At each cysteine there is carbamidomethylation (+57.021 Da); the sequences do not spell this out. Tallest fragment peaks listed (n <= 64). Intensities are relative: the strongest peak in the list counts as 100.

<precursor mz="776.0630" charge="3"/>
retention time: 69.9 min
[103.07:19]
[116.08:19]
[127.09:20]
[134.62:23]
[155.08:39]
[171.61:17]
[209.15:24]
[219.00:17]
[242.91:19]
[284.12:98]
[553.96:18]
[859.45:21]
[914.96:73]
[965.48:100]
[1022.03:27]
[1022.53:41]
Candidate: GPELCLEELDAAIPGSRAVGGSK (uncertain)
Observed mass: 2325.167 Da
Peak labels: 127.09 = a2 | 155.08 = b2 | 284.12 = b3 | 965.48 = y19(2+) | 1022.03 = y20(2+) | 1022.53 = y20(2+) 13C

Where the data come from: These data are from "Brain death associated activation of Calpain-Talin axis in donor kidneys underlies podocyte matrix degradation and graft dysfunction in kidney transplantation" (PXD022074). Sample from Homo sapiens. Conditions of this sample: run type: fraction series; material: kidney cortex biopsy, pooled; fraction: gel slice 21. For digestion, trypsin was used. Run on Q Exactive HF.